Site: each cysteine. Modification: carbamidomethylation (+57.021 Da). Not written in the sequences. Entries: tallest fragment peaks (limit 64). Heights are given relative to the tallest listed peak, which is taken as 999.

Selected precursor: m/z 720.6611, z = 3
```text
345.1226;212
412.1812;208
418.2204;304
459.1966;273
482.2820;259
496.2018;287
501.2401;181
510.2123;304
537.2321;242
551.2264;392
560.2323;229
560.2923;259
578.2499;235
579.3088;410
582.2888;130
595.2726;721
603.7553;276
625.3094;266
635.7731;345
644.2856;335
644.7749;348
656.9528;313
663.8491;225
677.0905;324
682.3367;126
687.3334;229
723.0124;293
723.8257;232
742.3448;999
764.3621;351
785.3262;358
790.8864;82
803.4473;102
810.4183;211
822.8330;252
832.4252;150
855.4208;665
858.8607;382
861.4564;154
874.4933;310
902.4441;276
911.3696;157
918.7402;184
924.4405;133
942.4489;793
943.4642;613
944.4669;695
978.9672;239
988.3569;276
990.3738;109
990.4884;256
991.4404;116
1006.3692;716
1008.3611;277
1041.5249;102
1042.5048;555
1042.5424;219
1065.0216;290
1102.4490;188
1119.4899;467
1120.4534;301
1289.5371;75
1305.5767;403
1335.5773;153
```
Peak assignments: y5 595.2726 | y6 +F 742.3448 | y7 +L 855.4208 | y8 +S 942.4489 | y9 +V 1041.5249 | b4 459.1966 | b9 1006.3692 | b10 2+ +L 560.2323 | b12 +VS 1305.5767 | y5-NH3 578.2499 | y8-H2O 924.4405 | b9-H2O 988.3569 | b10-H2O 2+ 551.2264 | b12-H2O 2+ 644.2856
Top hit: SSFHSEDESLVSLFFEDGK, probability 90%
Monoisotopic mass: 2158.9695 Da; Mass error: -3.7 ppm; Matched intensity: 32%; Source protein: Cation channel sperm-associated auxiliary subunit gamma 2 (Catsperg2, C6KI89); Protein's organism: Mus musculus; Neutral mass: 2158.961 Da; Residues whose order the peaks leave open: S1-H4, S5-S9, F15-K19

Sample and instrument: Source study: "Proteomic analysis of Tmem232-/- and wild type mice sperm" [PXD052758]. Sample source (organism): Mus musculus. The sample: material: sperm from caudal epididymis; time: 8 weeks old; multiplexed genotypes: Tmem232 knockout and wild type. For digestion, trypsin was used. The instrument used was timsTOF Pro. Multiply charged fragments may be listed at their singly charged m/z, since the data were charge-deconvoluted.